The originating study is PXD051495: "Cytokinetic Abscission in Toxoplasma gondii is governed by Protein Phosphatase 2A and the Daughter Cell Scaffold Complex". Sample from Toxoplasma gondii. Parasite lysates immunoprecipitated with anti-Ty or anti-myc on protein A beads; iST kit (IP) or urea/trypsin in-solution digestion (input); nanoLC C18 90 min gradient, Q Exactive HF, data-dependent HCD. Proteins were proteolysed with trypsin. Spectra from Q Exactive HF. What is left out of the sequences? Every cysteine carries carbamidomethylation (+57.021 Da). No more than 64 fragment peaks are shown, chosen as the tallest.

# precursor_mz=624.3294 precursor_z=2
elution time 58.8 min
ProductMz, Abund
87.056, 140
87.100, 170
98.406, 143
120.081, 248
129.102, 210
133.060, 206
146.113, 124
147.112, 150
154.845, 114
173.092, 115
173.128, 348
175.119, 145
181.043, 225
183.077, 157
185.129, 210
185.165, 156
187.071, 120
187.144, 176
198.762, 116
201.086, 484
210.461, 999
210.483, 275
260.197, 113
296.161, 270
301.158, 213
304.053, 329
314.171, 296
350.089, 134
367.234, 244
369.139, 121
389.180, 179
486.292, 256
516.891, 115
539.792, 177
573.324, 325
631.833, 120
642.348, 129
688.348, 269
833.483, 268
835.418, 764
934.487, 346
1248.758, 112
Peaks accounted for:
- y1, 147.112
- y2, 260.197
- y4, 486.292
- y5, 573.324
- y6, 688.348
- y7, 835.418
- y8, 934.487
- b2, 201.086
- b3, 314.171
- y1-H2O, 129.102
- b2-H2O, 183.077
- b3-H2O, 296.161
- a2, 173.092
- Imm-F, 120.081
Proposed peptide: EALVFDSPELK (0.99)
PTMs: none
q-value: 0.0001
From protein: Eukaryotic initiation factor-5, putative (TGME49_244650, A0A125YV35)
Position in protein: 252-262
Species: Toxoplasma gondii
Order not fixed by the main ion series: E1-A2, P8-E9